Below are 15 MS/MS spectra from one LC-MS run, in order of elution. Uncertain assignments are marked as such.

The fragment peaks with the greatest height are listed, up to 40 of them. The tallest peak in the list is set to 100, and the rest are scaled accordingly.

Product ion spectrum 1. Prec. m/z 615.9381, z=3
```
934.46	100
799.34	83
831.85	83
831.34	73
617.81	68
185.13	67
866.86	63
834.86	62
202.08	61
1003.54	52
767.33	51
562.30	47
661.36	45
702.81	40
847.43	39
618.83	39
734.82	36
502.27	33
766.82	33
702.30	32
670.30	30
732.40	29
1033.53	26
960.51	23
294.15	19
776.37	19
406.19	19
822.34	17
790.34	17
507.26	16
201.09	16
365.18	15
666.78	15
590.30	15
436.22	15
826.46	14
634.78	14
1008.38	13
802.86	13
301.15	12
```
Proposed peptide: LAEQ(+0.98)AERYDDM(+15.99)ASAMK
How sure: 0.80
Runners-up: LAEQ(+0.98)AERYDDMASAM(+15.99)K (confidence 0.05)
Localization is not certain.
Peaks accounted for (best match): 185.13 b2, 436.22 y4, 507.26 y5, 590.30 y6-CH4SO, 634.78 y11-CH4SO²⁺, 666.78 y11²⁺, 670.30 y12-CH4SO²⁺, 702.30 y12²⁺, 702.81 y12²⁺ 13C, 734.82 y13-CH4SO²⁺, 766.82 y13²⁺, 799.34 y14-CH4SO²⁺, 822.34 y14-H2O²⁺, 831.34 y14²⁺, 831.85 y14²⁺ 13C, 834.86 y15-CH4SO²⁺, 866.86 y15²⁺

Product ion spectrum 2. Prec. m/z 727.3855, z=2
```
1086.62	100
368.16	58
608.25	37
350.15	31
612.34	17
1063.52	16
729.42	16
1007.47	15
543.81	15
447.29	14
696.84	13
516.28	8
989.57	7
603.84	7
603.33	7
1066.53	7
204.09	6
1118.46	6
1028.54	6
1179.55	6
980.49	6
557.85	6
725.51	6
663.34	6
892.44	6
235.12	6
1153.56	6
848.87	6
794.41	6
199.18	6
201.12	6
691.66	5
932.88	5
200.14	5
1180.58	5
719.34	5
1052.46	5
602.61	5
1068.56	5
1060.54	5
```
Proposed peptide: SE(+14.02)HPGLSIGDTAKK
How sure: 0.40
Peaks accounted for: 200.14 int(AK), 201.12 int(LS), 235.12 int(HP), 350.15 b3-H2O, 368.16 b3, 447.29 y4, 543.81 y11²⁺, 603.33 y12-H2O²⁺, 603.84 y12-NH3²⁺, 612.34 y12²⁺, 892.44 b9, 989.57 y10, 1007.47 b10, 1086.62 y11, 1179.55 b12

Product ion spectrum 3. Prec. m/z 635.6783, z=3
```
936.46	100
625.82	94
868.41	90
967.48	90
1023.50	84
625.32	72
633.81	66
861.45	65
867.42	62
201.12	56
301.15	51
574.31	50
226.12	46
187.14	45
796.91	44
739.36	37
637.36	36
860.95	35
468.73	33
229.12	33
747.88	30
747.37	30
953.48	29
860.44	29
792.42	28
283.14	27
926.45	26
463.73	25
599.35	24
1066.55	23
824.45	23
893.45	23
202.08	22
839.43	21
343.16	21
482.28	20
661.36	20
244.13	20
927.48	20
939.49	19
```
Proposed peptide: not identified

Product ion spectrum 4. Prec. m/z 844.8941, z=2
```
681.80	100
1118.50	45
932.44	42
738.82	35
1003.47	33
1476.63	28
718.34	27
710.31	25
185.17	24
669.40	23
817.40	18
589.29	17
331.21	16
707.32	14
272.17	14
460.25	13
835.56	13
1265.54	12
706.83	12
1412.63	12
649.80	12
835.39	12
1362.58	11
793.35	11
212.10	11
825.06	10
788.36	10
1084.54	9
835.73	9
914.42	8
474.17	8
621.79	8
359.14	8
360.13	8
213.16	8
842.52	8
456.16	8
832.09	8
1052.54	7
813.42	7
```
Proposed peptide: LVGGPM(+15.99)DAS(+27.99)VEEEGVR
How sure: 0.90
Peaks accounted for: 185.17 a2, 212.10 int(GGP), 213.16 b2, 331.21 y3, 359.14 int(GGPM(+15.99)), 360.13 int(PM(+15.99)D), 460.25 y4, 589.29 y5, 649.80 y12-CH4SO²⁺, 681.80 y12²⁺, 710.31 y13²⁺, 718.34 y6, 738.82 y14²⁺, 788.36 y15²⁺, 817.40 y7, 914.42 y8-H2O, 932.44 y8, 1003.47 y9, 1118.50 y10, 1265.54 y11, 1362.58 y12, 1412.63 y14-CH4SO, 1476.63 y14

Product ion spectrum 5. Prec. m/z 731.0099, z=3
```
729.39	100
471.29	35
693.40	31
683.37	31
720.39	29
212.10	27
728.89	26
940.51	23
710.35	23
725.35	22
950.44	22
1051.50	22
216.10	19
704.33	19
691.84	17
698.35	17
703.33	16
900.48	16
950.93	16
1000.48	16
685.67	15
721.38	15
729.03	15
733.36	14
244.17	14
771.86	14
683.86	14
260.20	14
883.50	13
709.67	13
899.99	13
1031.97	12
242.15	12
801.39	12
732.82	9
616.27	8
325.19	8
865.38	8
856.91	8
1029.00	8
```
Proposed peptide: no reliable match

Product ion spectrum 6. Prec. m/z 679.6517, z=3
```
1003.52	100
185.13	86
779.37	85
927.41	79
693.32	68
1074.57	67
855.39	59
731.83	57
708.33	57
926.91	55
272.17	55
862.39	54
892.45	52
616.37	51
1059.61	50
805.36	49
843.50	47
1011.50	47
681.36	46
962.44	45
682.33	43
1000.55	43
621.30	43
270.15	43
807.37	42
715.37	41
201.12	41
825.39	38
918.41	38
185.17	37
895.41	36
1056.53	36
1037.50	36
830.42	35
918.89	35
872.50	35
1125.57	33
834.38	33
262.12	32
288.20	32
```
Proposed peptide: LAENFC(+57.02)VC(+71.04)HLATGDM(+15.99)LR
How sure: 0.70
Peaks accounted for: 185.13 b2, 288.20 y2, 708.33 y6, 715.37 y7-CH4SO, 731.83 y12²⁺, 779.37 y7, 805.36 y13²⁺, 834.38 b7, 862.39 y14²⁺, 892.45 y8, 918.41 y15-NH3²⁺, 926.91 y15²⁺, 927.41 y15²⁺ 13C, 962.44 y16²⁺, 1011.50 y9-H2O

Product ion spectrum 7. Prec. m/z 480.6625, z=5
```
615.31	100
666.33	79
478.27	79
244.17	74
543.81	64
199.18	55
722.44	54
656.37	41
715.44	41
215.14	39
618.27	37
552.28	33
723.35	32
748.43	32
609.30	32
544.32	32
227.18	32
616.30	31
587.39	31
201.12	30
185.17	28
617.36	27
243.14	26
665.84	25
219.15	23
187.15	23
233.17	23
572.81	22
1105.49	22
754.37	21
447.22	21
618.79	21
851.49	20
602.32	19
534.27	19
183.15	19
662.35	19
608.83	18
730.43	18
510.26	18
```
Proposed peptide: no confident match

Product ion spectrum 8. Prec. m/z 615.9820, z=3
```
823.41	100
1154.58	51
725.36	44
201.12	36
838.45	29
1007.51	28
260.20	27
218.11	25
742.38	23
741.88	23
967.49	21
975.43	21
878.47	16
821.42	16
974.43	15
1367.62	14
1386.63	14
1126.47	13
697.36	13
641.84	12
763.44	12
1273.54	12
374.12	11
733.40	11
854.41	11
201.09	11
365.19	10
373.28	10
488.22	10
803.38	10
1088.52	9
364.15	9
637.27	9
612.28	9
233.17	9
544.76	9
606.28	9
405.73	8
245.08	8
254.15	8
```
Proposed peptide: SIYGE(+14.02)KFEDENFILK
How sure: 0.85
Peaks accounted for: 201.09 int(GE(+14.02)), 201.12 b2, 245.08 int(ED), 260.20 y2, 364.15 int(YGE(+14.02)), 373.28 y3, 374.12 int(EDE), 641.84 y10²⁺, 741.88 y12²⁺, 742.38 y12²⁺ 13C, 763.44 y6, 821.42 b7-H2O, 823.41 y13²⁺, 878.47 y7, 1007.51 y8, 1154.58 y9

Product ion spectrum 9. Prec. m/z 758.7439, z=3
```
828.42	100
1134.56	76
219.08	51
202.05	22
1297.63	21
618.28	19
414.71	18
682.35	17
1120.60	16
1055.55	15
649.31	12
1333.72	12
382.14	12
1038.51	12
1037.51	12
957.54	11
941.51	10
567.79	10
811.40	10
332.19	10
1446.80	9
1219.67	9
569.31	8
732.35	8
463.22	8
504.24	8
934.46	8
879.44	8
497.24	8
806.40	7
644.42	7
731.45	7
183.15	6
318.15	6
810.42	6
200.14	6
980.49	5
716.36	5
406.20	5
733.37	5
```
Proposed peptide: LKAFLASPEYVNLPINGN(+0.98)GKQ
How sure: 0.95
Peaks accounted for: 200.14 int(KA), 332.19 y3, 406.20 y8-NH3²⁺, 414.71 y8²⁺, 497.24 int(PINGN(+0.98)), 504.24 y5, 618.28 y6, 644.42 b6, 731.45 b7, 811.40 y8-NH3, 828.42 y8, 941.51 y9, 957.54 b9, 1055.55 y10, 1120.60 b10, 1219.67 b11, 1333.72 b12, 1446.80 b13

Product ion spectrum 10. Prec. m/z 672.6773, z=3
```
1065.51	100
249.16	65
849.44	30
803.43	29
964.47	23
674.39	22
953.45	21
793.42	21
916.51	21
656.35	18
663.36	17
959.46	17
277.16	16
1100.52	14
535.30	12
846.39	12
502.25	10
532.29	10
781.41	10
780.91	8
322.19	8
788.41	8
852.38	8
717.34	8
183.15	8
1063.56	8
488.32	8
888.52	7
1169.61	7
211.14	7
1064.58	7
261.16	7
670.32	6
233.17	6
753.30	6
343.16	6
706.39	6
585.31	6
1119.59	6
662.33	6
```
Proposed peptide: RPPSAFFLFC(+57.02)SE(+14.02)YRPK
How sure: 0.30
Runners-up: RPPSAFFLFC(+57.02)SEYR(+14.02)PK (confidence 0.05)
Localization is not certain.
Peaks accounted for (best match): 532.29 b9²⁺, 656.35 b6, 706.39 y5, 793.42 y6, 803.43 b7, 916.51 b8, 953.45 y7, 1063.56 b9, 1100.52 y8

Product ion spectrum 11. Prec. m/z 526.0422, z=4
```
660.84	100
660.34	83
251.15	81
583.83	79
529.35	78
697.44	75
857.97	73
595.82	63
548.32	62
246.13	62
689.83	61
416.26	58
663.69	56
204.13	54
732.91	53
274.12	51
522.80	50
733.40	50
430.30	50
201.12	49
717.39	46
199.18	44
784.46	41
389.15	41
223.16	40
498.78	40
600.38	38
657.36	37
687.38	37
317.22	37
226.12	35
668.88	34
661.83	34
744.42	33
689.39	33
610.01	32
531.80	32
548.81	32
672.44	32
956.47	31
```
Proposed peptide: IC(+57.02)LDILKDKW(+31.99)SPALQIR
How sure: 0.80
Peaks accounted for: 246.13 a2, 274.12 b2, 389.15 int(C(+57.02)LD), 416.26 y3, 529.35 y4, 600.38 y5, 610.01 y15³⁺, 687.38 y11²⁺, 697.44 y6, 784.46 y7, 857.97 y14²⁺

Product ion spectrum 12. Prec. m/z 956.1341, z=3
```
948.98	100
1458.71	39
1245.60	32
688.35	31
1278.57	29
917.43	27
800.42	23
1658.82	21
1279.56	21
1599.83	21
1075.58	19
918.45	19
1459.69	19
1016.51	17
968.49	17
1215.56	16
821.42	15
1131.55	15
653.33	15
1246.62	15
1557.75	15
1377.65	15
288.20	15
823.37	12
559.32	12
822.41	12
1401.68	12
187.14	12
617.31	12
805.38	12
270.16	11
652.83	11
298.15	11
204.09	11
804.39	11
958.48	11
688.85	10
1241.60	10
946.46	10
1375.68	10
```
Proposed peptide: TLGLYGKDQQEAALVDM(+15.99)VNDGVEDLR isolated at M+1
How sure: 0.40
Runners-up: TLGLYGKDQQ(+0.98)EAALVDM(+15.99)VNDGVEDLR (confidence 0.20); TLGLYGKDQ(+0.98)QEAALVDM(+15.99)VNDGVEDLR (confidence 0.15)
Peaks accounted for (best match): 187.14 a2, 288.20 y2, 617.31 b11²⁺, 652.83 b12²⁺, 653.33 b12²⁺ 13C, 688.35 y6, 917.43 y8, 1016.51 y9, 1278.57 y11, 1375.68 b13, 1377.65 y12

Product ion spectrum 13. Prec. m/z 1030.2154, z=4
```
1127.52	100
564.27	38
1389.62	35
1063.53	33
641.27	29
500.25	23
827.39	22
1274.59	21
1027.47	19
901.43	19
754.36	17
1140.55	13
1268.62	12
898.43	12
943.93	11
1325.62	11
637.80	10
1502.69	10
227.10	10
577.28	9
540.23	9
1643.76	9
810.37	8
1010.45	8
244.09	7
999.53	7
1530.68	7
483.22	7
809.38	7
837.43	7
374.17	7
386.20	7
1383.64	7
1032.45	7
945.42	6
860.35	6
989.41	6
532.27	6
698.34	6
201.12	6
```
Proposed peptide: SLGQNPTEAELQDM(+15.99)INEVDADGNGTIDFPEFLTMM(+31.99)AR
How sure: 0.50
Runners-up: SLGQNPTEAELQDM(+15.99)INEVDADGNGTIDFPEFLTM(+31.99)MAR (confidence 0.40)
Localization is not certain.
Peaks accounted for (best match): 201.12 b2, 227.10 int(PE), 244.09 int(QD), 374.17 int(FPE), 386.20 b4, 483.22 b5-NH3, 500.25 b5, 540.23 y4, 564.27 y9²⁺, 637.80 y10²⁺, 641.27 y5, 698.34 b7, 754.36 y6, 809.38 b8-H2O, 810.37 b8-NH3, 827.39 b8, 898.43 b9, 901.43 y7, 1010.45 b10-NH3, 1027.47 b10, 1127.52 y9, 1140.55 b11, 1268.62 b12, 1274.59 y10, 1383.64 b13, 1389.62 y11, 1502.69 a14, 1530.68 b14, 1643.76 b15

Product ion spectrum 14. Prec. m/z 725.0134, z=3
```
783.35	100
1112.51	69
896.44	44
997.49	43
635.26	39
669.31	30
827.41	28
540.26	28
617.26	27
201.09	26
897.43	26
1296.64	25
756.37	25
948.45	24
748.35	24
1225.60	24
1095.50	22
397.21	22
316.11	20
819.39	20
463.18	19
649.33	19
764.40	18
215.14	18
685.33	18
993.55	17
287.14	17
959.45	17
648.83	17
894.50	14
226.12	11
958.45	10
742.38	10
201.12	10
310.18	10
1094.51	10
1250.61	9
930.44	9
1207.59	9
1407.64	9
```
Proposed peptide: TAFDEAIAELDTLNEE(+14.02)SYK
How sure: 0.85
Peaks accounted for: 201.09 int(EA), 215.14 int(TL), 310.18 y2, 316.11 int(DEA), 397.21 y3, 463.18 int(AFDE), 540.26 y4, 617.26 b6-H2O, 635.26 b6, 669.31 y5, 748.35 b7, 783.35 y6, 819.39 b8, 896.44 y7, 930.44 b9-H2O, 948.45 b9, 997.49 y8, 1094.51 y9-H2O, 1095.50 y9-NH3, 1112.51 y9, 1207.59 y10-H2O, 1225.60 y10, 1407.64 y12-H2O

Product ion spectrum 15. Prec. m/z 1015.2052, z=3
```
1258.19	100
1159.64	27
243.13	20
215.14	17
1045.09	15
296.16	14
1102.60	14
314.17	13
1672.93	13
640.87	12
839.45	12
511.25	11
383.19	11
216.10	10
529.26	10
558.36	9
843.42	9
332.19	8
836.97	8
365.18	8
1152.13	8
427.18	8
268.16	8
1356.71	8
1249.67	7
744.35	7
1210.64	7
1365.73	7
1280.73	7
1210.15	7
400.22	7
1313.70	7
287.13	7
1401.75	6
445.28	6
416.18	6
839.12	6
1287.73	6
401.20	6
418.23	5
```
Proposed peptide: ELASQPDVDGFLVGGASLKPE(+14.02)FVDIINAK
How sure: 0.30
Runners-up: ELASQPDVDGFLVGGASLKPEFVD(+14.02)IINAK (confidence 0.05)
Localization is not certain.
Peaks accounted for (best match): 215.14 a2, 216.10 int(SQ), 243.13 b2, 287.13 int(ASQ), 296.16 b3-H2O, 314.17 b3, 332.19 y3, 383.19 b4-H2O, 400.22 int(LASQ), 401.20 b4, 427.18 int(PDVD), 445.28 y4, 511.25 b5-H2O, 529.26 b5, 558.36 y5, 836.97 y16²⁺, 1045.09 y20²⁺, 1102.60 y21²⁺, 1152.13 y22²⁺, 1159.64 y10, 1287.73 y11, 1313.70 y25-NH3²⁺, 1356.71 b26²⁺, 1365.73 y26²⁺, 1672.93 y16

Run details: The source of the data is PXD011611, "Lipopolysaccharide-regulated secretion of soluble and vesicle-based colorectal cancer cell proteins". Taxon: Homo sapiens. Experimental condition: health: colorectal cancer. Proteins were digested with trypsin. Instrument: Q Exactive, HCD.